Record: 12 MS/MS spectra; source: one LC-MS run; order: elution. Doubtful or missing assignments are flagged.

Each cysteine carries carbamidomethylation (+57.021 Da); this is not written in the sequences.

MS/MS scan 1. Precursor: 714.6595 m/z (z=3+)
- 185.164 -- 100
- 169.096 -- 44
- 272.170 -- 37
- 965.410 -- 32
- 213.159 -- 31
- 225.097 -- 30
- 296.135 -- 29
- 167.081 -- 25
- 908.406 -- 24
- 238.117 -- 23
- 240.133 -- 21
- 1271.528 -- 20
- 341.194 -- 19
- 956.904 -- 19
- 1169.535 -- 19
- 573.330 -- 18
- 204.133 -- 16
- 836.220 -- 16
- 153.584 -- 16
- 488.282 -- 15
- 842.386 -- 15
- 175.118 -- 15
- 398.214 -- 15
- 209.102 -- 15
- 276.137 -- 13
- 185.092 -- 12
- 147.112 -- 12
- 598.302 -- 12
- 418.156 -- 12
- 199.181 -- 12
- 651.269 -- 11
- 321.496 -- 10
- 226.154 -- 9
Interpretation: LVDSNTQIFEMYGSHGHGK and a sodium ion in place of a proton (+21.982 Da), position not fixed by the fragments (0.40)
Neutral mass: 2140.957 Da
Peak identities: 147.112 (y_1) | 204.133 (y_2) | 341.194 (y_3) | 398.214 (y_4) | 842.386 (y_8) | 1271.528 (y_11) | 965.410 (y_17 2+) | 213.159 (b_2) | 1169.535 (b_10) | 956.904 (y_17-NH3 2+) | 185.164 (a_2) | 225.097 (int(SH)) | 418.156 (int(DSNT))

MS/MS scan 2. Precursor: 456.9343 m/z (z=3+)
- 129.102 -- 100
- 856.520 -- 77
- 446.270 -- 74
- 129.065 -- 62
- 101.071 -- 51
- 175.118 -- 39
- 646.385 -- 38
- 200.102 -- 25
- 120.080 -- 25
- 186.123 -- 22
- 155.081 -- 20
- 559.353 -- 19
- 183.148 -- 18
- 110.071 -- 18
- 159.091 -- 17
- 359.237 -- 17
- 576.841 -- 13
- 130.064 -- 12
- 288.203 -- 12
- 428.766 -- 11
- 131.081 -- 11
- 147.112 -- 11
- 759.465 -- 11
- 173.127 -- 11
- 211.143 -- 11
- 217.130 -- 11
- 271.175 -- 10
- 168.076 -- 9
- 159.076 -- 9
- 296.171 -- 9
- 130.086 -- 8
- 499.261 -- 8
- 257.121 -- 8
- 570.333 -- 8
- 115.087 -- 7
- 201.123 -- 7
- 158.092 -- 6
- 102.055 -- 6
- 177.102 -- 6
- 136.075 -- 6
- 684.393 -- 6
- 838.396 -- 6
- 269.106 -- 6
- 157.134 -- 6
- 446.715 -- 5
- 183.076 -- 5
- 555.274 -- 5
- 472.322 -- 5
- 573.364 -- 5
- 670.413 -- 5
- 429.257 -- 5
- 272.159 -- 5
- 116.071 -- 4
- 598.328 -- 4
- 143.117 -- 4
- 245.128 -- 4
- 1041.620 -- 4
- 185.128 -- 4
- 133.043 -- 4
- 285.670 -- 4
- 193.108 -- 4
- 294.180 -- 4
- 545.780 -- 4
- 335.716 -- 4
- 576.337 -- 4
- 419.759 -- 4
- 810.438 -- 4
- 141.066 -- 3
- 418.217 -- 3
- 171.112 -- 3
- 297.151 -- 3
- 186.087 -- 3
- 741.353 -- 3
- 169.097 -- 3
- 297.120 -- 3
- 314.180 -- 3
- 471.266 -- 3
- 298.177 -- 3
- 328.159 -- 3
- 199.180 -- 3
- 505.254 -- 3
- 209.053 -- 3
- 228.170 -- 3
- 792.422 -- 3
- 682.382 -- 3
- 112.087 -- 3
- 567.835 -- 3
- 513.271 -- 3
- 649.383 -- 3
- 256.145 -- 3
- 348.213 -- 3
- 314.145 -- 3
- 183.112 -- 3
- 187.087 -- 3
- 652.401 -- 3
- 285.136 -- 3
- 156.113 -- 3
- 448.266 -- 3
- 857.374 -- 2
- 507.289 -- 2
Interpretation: AGAQGKPLSISALR (0.99)
Calculated monoisotopic mass: 1367.7885 Da
Neutral mass: 1367.781 Da
Peak identities: 175.118 (y_1) | 288.203 (y_2) | 359.237 (y_3) | 446.270 (y_4) | 559.353 (y_5) | 646.385 (y_6) | 759.465 (y_7) | 856.520 (y_8) | 428.766 (y_8 2+) | 1041.620 (y_10) | 649.383 (y_13 2+) | 129.065 (b_2) | 200.102 (b_3) | 328.159 (b_4) | 513.271 (b_6) | 810.438 (b_9) | 158.092 (y_1-NH3) | 271.175 (y_2-NH3) | 419.759 (y_8-H2O 2+) | 576.337 (y_11-H2O 2+) | 576.841 (y_11-NH3 2+) | 297.151 (b_7-NH3 2+) | 792.422 (b_9-H2O) | 101.071 (a_2) | 131.081 (int(SA-CO)) | 141.066 (int(SA-H2O)) | 157.134 (int(AL-CO)) | 159.076 (int(SA)) | 173.127 (int(LS-CO)) | 183.112 (int(LS-H2O)) | 183.148 (int(PL-CO)) | 185.128 (int(AL)) | 186.087 (int(QG)) | 186.123 (int(GK)) | 201.123 (int(LS)) | 211.143 (int(PL)) | 257.121 (int(GAQ)) | 272.159 (int(ISA)) | 314.145 (int(GAQG)) | 314.180 (int(QGK)) | 112.087 (Imm-R-NH3)

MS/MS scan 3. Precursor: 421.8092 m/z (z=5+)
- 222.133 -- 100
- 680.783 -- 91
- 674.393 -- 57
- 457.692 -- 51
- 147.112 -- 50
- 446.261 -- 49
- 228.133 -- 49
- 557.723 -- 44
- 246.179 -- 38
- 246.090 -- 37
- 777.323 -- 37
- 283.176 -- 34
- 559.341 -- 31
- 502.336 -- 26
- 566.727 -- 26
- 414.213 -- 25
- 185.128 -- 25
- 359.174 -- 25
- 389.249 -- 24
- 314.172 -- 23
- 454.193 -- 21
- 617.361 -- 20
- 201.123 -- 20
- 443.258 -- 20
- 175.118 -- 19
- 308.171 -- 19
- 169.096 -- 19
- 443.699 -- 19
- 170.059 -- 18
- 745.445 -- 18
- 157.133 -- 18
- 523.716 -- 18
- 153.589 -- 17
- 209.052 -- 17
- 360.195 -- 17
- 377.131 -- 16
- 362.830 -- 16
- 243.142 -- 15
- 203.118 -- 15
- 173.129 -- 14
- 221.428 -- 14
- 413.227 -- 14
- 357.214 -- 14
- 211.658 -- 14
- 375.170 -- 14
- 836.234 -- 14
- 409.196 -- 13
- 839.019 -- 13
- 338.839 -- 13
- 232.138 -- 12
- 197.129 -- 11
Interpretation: RHDCAHHMSLDAILAEVK with an M+2 precursor (0.99)
Calculated monoisotopic mass: 2102.0150 Da
Neutral mass: 2104.010 Da (M+2 peak)
Peak identities: 147.112 (y_1) | 246.179 (y_2) | 446.261 (y_4) | 559.341 (y_5) | 409.196 (b_3) | 777.323 (b_6) | 457.692 (b_7 2+) | 566.727 (b_9 2+) | 680.783 (b_11 2+) | 454.193 (b_11 3+) | 357.214 (y_3-H2O) | 557.723 (b_9-H2O 2+) | 314.172 (int(LAE))

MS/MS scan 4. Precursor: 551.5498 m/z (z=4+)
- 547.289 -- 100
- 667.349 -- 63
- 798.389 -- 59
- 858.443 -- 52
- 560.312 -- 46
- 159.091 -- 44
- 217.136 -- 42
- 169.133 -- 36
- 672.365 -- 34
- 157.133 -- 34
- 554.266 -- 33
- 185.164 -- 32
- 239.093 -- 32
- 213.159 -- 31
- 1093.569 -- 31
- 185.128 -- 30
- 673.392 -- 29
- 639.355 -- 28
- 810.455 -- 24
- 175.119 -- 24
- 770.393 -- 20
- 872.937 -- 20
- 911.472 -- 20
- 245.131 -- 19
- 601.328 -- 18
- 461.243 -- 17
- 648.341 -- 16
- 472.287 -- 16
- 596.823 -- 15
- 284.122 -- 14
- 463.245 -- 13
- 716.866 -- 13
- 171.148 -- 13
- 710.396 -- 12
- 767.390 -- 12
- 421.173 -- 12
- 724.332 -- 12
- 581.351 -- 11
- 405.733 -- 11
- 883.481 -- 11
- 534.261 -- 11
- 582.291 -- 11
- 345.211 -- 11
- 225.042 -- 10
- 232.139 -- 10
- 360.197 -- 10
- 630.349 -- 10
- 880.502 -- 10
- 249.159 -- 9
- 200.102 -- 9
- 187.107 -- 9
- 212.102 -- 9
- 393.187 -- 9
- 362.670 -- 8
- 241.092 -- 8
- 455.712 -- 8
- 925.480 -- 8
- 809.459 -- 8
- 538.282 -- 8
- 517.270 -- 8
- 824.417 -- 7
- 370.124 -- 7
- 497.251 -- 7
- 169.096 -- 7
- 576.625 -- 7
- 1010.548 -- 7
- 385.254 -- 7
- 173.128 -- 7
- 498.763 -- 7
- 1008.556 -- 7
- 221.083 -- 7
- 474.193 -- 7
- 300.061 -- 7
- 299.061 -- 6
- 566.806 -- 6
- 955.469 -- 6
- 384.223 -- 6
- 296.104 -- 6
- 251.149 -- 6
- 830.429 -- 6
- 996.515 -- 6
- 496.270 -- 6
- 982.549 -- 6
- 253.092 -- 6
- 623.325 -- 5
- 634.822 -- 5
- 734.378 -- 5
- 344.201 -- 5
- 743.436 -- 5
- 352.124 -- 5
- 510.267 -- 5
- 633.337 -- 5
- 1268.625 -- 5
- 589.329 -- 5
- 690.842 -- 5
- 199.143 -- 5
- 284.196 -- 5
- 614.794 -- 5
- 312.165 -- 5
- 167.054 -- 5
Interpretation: RNPEGLMLVVPADHIVTGQR with an M+1 precursor (0.99)
Calculated monoisotopic mass: 2201.1739 Da
Neutral mass: 2202.170 Da (M+1 peak)
Peak identities: 175.119 (y_1) | 360.197 (y_3) | 461.243 (y_4) | 560.312 (y_5) | 673.392 (y_6) | 810.455 (y_7) | 405.733 (y_7 2+) | 925.480 (y_8) | 463.245 (y_8 2+) | 996.515 (y_9) | 498.763 (y_9 2+) | 1093.569 (y_10) | 547.289 (y_10 2+) | 596.823 (y_11 2+) | 497.251 (b_4) | 554.266 (b_5) | 667.349 (b_6) | 798.389 (b_7) | 911.472 (b_8) | 1010.548 (b_9) | 639.355 (b_12 2+) | 538.282 (y_10-H2O 2+) | 630.349 (b_12-H2O 2+) | 770.393 (a_7) | 883.481 (a_8) | 982.549 (a_9) | 284.122 (int(PEG)) | 344.201 (int(MLV)) | 534.261 (int(PADHI)) | 633.337 (int(PADHIV))

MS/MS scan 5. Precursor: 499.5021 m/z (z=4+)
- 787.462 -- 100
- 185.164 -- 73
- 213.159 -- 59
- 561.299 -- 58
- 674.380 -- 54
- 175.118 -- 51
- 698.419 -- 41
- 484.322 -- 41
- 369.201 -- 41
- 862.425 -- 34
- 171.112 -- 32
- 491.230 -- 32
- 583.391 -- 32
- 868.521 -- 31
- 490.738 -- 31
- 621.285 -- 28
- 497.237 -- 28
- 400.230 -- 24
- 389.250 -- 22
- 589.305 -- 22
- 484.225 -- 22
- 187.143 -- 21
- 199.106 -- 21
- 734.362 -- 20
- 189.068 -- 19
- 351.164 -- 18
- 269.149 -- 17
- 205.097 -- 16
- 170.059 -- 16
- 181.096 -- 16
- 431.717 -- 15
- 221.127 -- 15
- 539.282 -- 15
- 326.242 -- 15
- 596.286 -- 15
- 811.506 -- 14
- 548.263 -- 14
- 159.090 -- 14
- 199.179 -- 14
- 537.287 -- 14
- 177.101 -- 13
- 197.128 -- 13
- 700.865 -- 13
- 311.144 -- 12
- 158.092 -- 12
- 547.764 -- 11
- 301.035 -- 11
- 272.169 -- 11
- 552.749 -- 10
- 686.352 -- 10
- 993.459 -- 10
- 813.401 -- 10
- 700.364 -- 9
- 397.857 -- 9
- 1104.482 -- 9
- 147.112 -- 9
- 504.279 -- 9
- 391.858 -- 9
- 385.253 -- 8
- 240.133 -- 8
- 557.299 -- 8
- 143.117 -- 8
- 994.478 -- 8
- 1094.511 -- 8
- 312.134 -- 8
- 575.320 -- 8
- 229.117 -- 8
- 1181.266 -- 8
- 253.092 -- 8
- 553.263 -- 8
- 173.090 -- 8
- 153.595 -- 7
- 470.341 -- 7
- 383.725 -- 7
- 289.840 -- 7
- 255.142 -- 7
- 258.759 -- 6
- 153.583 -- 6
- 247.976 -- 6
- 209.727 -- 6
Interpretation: EGVTIGFVPTMGALHDGHR with an M+1 precursor (0.99)
Calculated monoisotopic mass: 1992.9840 Da
Neutral mass: 1993.979 Da (M+1 peak)
Peak identities: 175.118 (y_1) | 369.201 (y_3) | 484.225 (y_4) | 621.285 (y_5) | 311.144 (y_5 2+) | 734.362 (y_6) | 862.425 (y_8) | 431.717 (y_8 2+) | 993.459 (y_9) | 497.237 (y_9 2+) | 1094.511 (y_10) | 547.764 (y_10 2+) | 596.286 (y_11 2+) | 397.857 (y_11 3+) | 557.299 (b_6) | 813.401 (b_16 2+) | 158.092 (y_1-NH3) | 539.282 (b_6-H2O) | 686.352 (b_7-H2O) | 548.263 (y_10 2+ isotope)

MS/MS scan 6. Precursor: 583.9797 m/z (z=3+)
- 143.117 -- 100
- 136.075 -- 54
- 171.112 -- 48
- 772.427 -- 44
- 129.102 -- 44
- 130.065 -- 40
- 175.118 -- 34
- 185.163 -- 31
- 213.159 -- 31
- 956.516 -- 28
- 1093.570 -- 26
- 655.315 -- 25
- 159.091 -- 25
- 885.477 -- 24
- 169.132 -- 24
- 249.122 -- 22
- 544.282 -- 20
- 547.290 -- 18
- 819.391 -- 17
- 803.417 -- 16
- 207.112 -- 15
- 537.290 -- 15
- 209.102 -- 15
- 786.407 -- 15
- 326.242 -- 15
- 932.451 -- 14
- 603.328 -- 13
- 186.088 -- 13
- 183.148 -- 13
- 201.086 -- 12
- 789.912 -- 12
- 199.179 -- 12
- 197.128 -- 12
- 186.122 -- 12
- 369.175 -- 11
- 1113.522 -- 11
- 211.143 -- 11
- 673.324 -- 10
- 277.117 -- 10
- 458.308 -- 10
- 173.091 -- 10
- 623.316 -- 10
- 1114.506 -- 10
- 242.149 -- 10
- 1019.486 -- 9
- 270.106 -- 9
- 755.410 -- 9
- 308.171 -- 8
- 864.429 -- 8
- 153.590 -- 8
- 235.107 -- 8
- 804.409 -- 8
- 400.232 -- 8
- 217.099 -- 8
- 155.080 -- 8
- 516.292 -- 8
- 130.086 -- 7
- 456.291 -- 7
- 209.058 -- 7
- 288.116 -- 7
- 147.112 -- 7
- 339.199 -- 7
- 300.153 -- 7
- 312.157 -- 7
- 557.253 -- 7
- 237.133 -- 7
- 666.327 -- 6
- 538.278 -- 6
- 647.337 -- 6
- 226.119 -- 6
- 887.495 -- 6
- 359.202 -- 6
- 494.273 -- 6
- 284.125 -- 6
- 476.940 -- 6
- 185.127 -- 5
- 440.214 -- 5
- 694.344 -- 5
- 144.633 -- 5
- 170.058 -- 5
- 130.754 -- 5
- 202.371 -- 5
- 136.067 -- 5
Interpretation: AVAESVVHAVIEGAGPSR with an M+1 precursor (0.99)
Calculated monoisotopic mass: 1747.9217 Da
Neutral mass: 1748.917 Da (M+1 peak)
Peak identities: 175.118 (y_1) | 359.202 (y_3) | 544.282 (y_6) | 673.324 (y_7) | 786.407 (y_8) | 885.477 (y_9) | 956.516 (y_10) | 1093.570 (y_11) | 547.290 (y_11 2+) | 789.912 (y_16 2+) | 171.112 (b_2) | 242.149 (b_3) | 603.328 (b_12 2+) | 655.315 (y_7-H2O) | 440.214 (b_5-H2O) | 143.117 (a_2) | 186.088 (int(GAG)) | 226.119 (int(AGP)) | 270.106 (int(AES-H2O)) | 288.116 (int(AES)) | 300.153 (int(VAE)) | 308.171 (int(VHA))

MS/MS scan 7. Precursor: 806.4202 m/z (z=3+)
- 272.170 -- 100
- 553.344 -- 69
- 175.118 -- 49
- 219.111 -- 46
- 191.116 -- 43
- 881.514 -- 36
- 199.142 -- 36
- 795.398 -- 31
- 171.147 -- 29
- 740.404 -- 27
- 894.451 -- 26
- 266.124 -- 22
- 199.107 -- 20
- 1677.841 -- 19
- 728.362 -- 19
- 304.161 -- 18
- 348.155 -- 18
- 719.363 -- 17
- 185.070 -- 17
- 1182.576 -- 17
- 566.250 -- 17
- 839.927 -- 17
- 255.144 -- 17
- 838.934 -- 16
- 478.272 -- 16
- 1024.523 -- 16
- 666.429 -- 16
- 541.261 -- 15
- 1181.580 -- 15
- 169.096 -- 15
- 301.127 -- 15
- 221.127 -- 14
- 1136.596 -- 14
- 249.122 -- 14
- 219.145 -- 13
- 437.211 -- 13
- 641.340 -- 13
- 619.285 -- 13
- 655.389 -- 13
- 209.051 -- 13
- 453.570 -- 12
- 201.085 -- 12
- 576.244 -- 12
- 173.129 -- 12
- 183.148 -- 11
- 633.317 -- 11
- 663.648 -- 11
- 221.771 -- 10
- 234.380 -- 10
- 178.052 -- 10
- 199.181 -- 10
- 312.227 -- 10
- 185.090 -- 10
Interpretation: VVIYHQPALDVTDAVTKEFDR with an M+1 precursor (0.99)
Calculated monoisotopic mass: 2415.2434 Da
Neutral mass: 2416.239 Da (M+1 peak)
Peak identities: 175.118 (y_1) | 437.211 (y_3) | 219.111 (y_3 2+) | 566.250 (y_4) | 795.398 (y_6) | 894.451 (y_7) | 1181.580 (y_10) | 838.934 (y_15 2+) | 199.142 (b_2) | 312.227 (b_3) | 740.404 (b_6) | 1136.596 (b_10) | 171.147 (a_2) | 1182.576 (y_10 isotope)

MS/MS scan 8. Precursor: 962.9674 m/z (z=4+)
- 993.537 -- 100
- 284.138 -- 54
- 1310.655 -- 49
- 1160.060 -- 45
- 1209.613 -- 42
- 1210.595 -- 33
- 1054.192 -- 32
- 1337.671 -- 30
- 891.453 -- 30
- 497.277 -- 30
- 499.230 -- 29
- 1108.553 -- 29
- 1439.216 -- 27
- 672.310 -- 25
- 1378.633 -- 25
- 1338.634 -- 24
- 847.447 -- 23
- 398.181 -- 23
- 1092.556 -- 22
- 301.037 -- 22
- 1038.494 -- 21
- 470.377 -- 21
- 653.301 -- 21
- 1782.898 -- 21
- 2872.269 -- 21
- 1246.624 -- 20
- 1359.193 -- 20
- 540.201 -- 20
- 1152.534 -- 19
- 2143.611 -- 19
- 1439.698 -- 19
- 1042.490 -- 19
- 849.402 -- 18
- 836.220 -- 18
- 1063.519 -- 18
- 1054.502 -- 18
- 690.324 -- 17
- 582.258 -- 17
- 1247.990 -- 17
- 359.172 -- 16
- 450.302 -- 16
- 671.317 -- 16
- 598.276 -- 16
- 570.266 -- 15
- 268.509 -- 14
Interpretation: AGTWTATPWSGAGLAVHTGEDPFNITTDPNAHGKEIK with an M+1 precursor (0.50)
Neutral mass: 3847.840 Da (M+1 peak)
Peak identities: 993.537 (y_9) | 497.277 (y_9 2+) | 1108.553 (y_10) | 1209.613 (y_11) | 1310.655 (y_12) | 891.453 (y_16 2+) | 1210.595 (y_22 2+) | 1152.534 (y_21-NH3 2+) | 398.181 (b_4-H2O) | 499.230 (b_5-H2O) | 570.266 (b_6-H2O) | 671.317 (b_7-H2O)

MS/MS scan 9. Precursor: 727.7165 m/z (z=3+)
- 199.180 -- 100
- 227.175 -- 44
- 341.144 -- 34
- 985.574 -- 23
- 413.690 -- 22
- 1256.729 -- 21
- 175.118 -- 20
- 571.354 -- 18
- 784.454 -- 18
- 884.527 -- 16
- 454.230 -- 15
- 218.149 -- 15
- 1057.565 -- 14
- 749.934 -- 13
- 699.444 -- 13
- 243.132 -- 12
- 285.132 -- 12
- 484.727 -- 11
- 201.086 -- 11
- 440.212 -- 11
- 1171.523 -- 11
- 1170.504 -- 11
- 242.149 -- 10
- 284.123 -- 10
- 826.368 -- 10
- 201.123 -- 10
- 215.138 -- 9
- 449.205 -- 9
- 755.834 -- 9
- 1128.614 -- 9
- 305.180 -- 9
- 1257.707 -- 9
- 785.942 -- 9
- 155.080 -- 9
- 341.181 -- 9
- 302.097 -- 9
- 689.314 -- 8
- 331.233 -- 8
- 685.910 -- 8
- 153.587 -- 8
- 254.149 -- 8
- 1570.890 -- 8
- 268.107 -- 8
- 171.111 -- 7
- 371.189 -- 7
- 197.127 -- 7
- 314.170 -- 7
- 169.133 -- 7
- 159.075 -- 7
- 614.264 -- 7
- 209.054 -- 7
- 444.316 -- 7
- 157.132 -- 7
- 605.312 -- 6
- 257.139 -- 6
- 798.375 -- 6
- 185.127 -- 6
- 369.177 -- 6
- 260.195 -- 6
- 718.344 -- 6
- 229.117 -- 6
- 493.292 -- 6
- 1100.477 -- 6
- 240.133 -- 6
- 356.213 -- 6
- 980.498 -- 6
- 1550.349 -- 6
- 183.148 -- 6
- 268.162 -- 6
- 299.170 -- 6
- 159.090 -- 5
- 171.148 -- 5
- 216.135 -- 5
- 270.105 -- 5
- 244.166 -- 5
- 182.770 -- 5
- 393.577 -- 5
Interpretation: ILPGEYELHAAMAPQDILAK with an M+1 precursor (0.90)
Calculated monoisotopic mass: 2179.1347 Da
Neutral mass: 2180.128 Da (M+1 peak)
Peak identities: 218.149 (y_2) | 331.233 (y_3) | 444.316 (y_4) | 784.454 (y_7) | 1057.565 (y_10) | 1128.614 (y_11) | 227.175 (b_2) | 201.123 (y_2-NH3) | 199.180 (a_2) | 284.123 (int(PGE)) | 341.144 (int(PQD)) | 454.230 (int(PQDI)) | 689.314 (int(PGEYEL))

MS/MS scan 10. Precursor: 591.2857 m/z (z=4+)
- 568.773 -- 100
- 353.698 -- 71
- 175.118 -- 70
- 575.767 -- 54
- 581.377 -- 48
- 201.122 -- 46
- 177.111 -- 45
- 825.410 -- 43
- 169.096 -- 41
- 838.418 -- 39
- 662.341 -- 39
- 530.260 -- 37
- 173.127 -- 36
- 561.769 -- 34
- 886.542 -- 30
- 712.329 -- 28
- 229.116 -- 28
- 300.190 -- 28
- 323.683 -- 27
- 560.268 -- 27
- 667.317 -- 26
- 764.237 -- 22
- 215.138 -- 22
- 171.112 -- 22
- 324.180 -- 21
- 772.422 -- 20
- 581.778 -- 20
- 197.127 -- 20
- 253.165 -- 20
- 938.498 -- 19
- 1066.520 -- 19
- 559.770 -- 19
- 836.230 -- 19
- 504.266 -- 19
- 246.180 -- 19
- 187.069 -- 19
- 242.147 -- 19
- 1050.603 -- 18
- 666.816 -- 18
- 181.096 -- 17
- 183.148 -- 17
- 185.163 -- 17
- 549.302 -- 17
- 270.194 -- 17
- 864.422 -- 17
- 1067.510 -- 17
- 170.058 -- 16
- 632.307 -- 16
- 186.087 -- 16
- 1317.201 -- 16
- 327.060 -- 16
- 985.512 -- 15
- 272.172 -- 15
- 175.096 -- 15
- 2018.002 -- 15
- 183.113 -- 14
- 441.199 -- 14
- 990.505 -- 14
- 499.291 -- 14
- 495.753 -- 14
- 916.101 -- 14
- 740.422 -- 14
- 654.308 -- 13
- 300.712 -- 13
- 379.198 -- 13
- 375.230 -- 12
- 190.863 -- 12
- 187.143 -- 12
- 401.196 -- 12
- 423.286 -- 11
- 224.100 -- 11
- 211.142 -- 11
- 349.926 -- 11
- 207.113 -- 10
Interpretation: LRPHEIEDCLCIYASELSR with an M+1 precursor (0.99)
Calculated monoisotopic mass: 2360.1253 Da
Neutral mass: 2361.114 Da (M+1 peak)
Peak identities: 175.118 (y_1) | 375.230 (y_3) | 662.341 (y_6) | 825.410 (y_7) | 938.498 (y_8) | 270.194 (b_2) | 990.505 (b_8) | 495.753 (b_8 2+) | 575.767 (b_9 2+) | 632.307 (b_10 2+) | 712.329 (b_11 2+) | 253.165 (b_2-NH3)

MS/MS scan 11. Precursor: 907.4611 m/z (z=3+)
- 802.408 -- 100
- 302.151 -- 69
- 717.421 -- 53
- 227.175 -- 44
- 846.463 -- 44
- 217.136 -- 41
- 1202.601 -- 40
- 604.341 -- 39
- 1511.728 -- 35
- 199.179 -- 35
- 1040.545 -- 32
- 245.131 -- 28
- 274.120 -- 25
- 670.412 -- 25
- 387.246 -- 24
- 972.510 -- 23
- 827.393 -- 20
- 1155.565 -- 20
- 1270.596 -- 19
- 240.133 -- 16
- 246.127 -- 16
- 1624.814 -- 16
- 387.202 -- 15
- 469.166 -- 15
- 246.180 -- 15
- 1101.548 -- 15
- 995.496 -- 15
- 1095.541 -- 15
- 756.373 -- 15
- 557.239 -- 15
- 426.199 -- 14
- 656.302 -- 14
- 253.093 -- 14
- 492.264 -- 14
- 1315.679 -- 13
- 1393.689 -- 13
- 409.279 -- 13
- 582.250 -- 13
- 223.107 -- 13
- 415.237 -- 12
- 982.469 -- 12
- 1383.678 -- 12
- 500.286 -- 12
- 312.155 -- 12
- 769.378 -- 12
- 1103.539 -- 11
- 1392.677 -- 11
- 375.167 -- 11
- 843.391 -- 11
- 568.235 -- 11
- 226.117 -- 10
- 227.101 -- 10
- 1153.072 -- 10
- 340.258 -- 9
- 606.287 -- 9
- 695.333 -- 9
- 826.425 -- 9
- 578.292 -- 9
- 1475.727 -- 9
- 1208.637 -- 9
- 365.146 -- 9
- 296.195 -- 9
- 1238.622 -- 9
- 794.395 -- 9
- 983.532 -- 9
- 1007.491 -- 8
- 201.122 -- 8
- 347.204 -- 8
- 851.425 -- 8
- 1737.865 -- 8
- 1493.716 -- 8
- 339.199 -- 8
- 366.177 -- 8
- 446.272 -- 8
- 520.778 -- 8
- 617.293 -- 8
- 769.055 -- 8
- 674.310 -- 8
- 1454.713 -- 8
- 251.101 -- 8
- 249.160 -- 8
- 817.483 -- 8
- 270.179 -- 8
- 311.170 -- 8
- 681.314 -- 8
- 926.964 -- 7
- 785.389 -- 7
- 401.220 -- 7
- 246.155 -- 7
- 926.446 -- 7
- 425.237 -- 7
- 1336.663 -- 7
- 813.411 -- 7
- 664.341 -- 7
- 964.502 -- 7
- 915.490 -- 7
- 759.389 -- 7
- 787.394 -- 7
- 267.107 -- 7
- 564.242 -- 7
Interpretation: LMGIVSEHDLLGALDDGHELGTVTAR with an M+1 precursor (0.99)
Calculated monoisotopic mass: 2718.3647 Da
Neutral mass: 2719.361 Da (M+1 peak)
Peak identities: 246.155 (y_2) | 347.204 (y_3) | 446.272 (y_4) | 604.341 (y_6) | 717.421 (y_7) | 846.463 (y_8) | 983.532 (y_9) | 492.264 (y_9 2+) | 1040.545 (y_10) | 520.778 (y_10 2+) | 1155.565 (y_11) | 578.292 (y_11 2+) | 1270.596 (y_12) | 1383.678 (y_13) | 1454.713 (y_14) | 1511.728 (y_15) | 756.373 (y_15 2+) | 1624.814 (y_16) | 926.964 (y_18 2+) | 995.496 (y_19 2+) | 1103.539 (y_21 2+) | 1153.072 (y_22 2+) | 245.131 (b_2) | 302.151 (b_3) | 415.237 (b_4) | 982.469 (b_9) | 1095.541 (b_10) | 1208.637 (b_11) | 1493.716 (y_15-H2O) | 217.136 (a_2) | 270.179 (int(GIV)) | 366.177 (int(HDL)) | 401.220 (int(MGIV)) | 469.166 (int(SEHD))

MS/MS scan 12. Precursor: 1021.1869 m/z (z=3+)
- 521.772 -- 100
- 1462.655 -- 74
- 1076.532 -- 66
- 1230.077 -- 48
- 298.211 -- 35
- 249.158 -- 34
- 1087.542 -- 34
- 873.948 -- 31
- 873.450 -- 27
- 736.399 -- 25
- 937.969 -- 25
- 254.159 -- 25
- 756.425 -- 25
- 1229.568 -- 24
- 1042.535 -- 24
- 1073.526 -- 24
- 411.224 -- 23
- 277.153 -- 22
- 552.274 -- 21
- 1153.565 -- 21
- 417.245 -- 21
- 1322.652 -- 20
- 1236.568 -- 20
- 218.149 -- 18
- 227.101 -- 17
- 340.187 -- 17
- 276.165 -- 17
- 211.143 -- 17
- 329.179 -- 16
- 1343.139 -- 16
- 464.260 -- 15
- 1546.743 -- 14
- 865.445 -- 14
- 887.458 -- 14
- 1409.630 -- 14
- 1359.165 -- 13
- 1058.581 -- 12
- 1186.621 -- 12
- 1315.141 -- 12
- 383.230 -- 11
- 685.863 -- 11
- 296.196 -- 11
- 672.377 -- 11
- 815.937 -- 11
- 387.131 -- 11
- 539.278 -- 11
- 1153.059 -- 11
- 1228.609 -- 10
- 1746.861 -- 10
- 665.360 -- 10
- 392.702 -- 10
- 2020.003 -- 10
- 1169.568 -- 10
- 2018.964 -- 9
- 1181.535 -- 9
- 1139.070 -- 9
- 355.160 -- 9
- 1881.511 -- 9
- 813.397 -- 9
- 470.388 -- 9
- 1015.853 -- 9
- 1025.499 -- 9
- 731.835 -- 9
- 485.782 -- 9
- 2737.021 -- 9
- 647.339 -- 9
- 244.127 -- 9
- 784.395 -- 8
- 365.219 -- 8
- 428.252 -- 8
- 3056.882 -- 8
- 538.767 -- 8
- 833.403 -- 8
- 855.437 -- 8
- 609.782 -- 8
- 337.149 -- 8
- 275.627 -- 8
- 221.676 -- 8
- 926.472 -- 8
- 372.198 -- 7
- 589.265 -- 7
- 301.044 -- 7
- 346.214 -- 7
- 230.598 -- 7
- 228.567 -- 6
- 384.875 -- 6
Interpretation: RPGRFELAN[+0.9840]GGTLFLDEIGEMPLEAQAK with an M+1 precursor (0.90)
Calculated monoisotopic mass: 3059.5386 Da
Neutral mass: 3060.539 Da (M+1 peak)
Peak identities: 218.149 (y_2) | 346.214 (y_3) | 417.245 (y_4) | 756.425 (y_7) | 887.458 (y_8) | 1073.526 (y_10) | 1186.621 (y_11) | 254.159 (b_2) | 372.198 (b_6 2+) | 464.260 (b_8 2+) | 1042.535 (b_9) | 521.772 (b_9 2+) | 685.863 (b_13 2+) | 815.937 (b_15 2+) | 873.450 (b_16 2+) | 937.969 (b_17 2+) | 1087.542 (b_20 2+) | 1153.059 (b_21 2+) | 1322.652 (b_24 2+) | 329.179 (y_3-NH3) | 1169.568 (y_11-NH3) | 1025.499 (b_9-NH3) | 340.187 (int(PLE)) | 411.224 (int(PLEA)) | 539.278 (int(PLEAQ)) | 873.948 (b_16 2+ isotope) | 1153.565 (b_21 2+ isotope)

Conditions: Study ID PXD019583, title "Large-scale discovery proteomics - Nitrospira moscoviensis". The analysed material came from Nitrospira moscoviensis. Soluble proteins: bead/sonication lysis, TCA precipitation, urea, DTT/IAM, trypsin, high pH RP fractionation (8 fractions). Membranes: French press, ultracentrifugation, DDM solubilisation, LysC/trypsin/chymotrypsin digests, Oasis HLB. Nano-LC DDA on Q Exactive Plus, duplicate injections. Conditions of this sample: run type: fraction series; strain: M-1; genome: NZ_CP011801.1; material: cells; medium: NOB mineral salts medium with nitrite; setting: membrane bioreactor, steady state; extract: soluble protein fraction, high pH reversed-phase fractionated; fraction: high pH fraction 6. Proteins were digested with trypsin.